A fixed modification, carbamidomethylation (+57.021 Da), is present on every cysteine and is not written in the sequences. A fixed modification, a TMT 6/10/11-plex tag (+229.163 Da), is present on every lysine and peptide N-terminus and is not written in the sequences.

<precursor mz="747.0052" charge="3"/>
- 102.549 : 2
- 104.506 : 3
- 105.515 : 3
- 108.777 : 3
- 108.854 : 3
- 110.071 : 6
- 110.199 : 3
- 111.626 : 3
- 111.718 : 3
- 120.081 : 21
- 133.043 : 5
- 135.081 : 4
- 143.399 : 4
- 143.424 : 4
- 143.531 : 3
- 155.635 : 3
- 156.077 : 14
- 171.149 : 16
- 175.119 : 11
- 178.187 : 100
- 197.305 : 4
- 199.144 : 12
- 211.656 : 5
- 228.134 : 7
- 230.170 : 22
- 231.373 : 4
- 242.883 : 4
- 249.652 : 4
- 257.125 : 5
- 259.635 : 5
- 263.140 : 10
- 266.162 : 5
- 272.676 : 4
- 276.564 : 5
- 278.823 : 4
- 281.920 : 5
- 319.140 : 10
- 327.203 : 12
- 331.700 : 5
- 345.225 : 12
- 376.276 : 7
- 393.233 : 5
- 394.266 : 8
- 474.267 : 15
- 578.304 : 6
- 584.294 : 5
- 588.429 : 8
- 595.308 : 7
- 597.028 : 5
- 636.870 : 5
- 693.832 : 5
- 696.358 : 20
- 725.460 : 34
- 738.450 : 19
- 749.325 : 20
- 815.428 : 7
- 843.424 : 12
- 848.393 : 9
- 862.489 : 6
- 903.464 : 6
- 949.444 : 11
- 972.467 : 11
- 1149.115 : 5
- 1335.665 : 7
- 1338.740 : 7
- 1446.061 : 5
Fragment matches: 120.08 -> Imm-F; 133.04 -> Imm-C(cam); 175.12 -> y1; 230.17 -> tag ion; 345.23 -> y3; 474.27 -> y4; 595.31 -> b2; 696.36 -> b3; 749.33 -> y6; 815.43 -> a4; 843.42 -> b4; 848.39 -> y7; 949.44 -> y8; 972.47 -> b5
Putative peptide: FW[Dioxidation]TFETGCTVCDEGLR
Estimated confidence: fairly confident, 90%
Mods: dioxidation on W2
Formula: C94[13C]4H144N23[15N]O32S2
Error: +0.6 ppm
Intensity explained: 30%
Taxon: Homo sapiens
Precursor neutral mass: 2237.994 Da

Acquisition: The sample derives from Homo sapiens. Proteins were proteolysed with trypsin. Fragmentation was carried out by HCD, with Q Exactive as the instrument.